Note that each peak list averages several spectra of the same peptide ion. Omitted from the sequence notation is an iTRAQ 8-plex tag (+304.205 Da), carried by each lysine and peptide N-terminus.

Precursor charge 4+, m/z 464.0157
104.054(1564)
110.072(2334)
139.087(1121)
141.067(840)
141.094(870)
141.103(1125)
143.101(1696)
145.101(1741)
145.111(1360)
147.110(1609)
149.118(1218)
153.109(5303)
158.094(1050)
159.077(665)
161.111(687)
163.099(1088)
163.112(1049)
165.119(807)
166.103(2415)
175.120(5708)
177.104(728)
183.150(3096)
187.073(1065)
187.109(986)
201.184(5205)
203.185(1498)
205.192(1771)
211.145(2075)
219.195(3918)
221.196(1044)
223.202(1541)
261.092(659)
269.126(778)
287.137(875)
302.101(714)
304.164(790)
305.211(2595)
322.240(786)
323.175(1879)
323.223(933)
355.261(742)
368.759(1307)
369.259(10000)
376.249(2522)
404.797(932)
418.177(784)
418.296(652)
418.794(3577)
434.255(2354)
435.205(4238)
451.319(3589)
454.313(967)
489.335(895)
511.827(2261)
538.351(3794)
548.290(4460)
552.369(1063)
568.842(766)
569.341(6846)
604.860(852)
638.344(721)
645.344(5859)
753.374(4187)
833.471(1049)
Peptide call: KVADDAPLMER
Match confidence: very strong
Other contenders: none
Mods: only the fixed ones; Calculated mass: 1852.0338 Da; Bonds covered: 10 of 10; Protein: Fe/S biogenesis protein NfuA (nfuA, P63020)
Annotation: 104.054 -> imm(M), 158.094 -> y1-NH3, 175.120 -> y1, 287.137 -> y2-NH3, 302.101 -> internal-ADD, 304.164 -> y2, 305.211 -> whole tag, 323.175 -> y5++, 369.259 -> b1++, 418.177 -> y3-NH3, 418.794 -> b2++, 435.205 -> y3, 454.313 -> b3++, 511.827 -> b4++, 548.290 -> y4, 569.341 -> b5++, 604.860 -> b6++, 645.344 -> y5

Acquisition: Sample: Escherichia coli. Which fragmentation method? HCD.